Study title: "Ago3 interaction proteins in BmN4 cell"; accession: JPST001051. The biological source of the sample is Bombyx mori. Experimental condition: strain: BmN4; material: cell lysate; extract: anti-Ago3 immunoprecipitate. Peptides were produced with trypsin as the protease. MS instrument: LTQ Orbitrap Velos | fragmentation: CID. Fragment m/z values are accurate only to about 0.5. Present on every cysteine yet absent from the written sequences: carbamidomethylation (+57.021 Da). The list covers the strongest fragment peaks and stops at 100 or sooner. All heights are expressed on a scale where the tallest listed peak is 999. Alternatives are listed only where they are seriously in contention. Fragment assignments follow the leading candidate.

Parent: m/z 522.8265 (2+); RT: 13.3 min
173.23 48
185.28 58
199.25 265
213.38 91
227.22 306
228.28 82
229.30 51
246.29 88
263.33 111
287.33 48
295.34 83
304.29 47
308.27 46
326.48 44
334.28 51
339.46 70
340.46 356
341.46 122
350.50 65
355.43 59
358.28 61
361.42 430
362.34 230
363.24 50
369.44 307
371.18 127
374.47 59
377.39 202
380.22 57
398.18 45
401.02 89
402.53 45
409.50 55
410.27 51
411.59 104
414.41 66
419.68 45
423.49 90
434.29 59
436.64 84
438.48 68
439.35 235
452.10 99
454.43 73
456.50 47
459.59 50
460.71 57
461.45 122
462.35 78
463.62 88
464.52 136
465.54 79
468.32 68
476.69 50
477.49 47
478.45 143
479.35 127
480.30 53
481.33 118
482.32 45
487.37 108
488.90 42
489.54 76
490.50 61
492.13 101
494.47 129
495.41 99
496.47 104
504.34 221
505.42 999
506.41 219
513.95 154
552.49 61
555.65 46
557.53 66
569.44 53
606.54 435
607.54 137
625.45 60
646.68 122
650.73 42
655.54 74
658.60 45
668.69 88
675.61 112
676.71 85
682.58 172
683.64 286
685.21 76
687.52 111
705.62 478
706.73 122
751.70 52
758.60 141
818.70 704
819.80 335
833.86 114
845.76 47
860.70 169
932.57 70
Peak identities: 377.39 is y3; 505.42 is y4; 606.54 is y5; 705.62 is y6; 818.70 is y7; 227.22 is b2; 340.46 is b3; 439.35 is b4; 668.69 is b6; 687.52 is y6-H2O; 650.73 is b6-H2O; 751.70 is b7-H2O; 199.25 is a2; 513.95 is prec-H2O^2; 506.41 is y4 M+1; 607.54 is y5 M+1; 706.73 is y6 M+1; 819.80 is y7 M+1
Best hit: LLIVTQTTR
Posterior probability: 98%
Calculated mass: 1043.6339 Da; Matched intensity: 41%; Bonds covered: 5 of 8; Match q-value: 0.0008; Precursor neutral mass: 1043.638 Da